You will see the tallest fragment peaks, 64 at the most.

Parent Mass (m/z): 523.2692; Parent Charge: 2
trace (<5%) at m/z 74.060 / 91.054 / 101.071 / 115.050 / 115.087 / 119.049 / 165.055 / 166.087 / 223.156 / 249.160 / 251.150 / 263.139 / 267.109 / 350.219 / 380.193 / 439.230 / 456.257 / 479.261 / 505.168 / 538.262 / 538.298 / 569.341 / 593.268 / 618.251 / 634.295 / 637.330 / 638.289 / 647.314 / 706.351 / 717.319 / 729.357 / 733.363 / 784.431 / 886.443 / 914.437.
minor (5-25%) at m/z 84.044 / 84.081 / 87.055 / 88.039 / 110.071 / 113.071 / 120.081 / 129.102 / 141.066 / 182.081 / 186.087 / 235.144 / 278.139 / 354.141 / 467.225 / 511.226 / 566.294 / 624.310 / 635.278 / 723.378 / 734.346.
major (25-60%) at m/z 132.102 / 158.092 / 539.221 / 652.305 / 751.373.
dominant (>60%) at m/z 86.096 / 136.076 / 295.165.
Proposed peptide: NASEHIVYL - 0.98
Calculated monoisotopic mass: 1044.5240 Da | Share of listed intensity explained: 76% | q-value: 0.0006 | Species: Homo sapiens | Measured neutral mass: 1044.524 Da | Residues whose order the peaks leave open: N1-A2, S3-H5
Matched peaks:
m/z 84.04: immonium E-H2O
m/z 86.10: immonium L/I
m/z 87.06: a1
m/z 110.07: immonium H
m/z 132.10: y1
m/z 136.08: immonium Y
m/z 158.09: a2
m/z 186.09: b2
m/z 223.16: HI-CO internal
m/z 235.14: VY-CO internal
m/z 251.15: HI internal
m/z 263.14: VY internal
m/z 267.11: EH internal
m/z 295.17: y2
m/z 350.22: HIV internal
m/z 354.14: SEH internal
m/z 380.19: EHI internal
m/z 467.23: SEHI internal
m/z 479.26: EHIV internal
m/z 511.23: a5
m/z 539.22: b5
m/z 624.31: a6
m/z 634.30: b6-H2O
m/z 635.28: b6-NH3
m/z 652.31: b6
m/z 723.38: a7
m/z 733.36: b7-H2O
m/z 734.35: b7-NH3
m/z 751.37: b7
m/z 886.44: a8
m/z 914.44: b8

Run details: Species listed for the study: Homo sapiens and Human immunodeficiency virus 1. Experimental condition: strain: CD4.221-C*12:02; material: B lymphoblastoid cells; treatment: HIV-1 NL4-3 PolV472A infection; genotype: virus Pol V472A mutant; time: 3 days post infection; extract: HLA class I peptides (W6/32 immunoprecipitation); fraction: even fraction pool. These peptides were analyzed without prior protease digestion. Recorded on Q Exactive HF.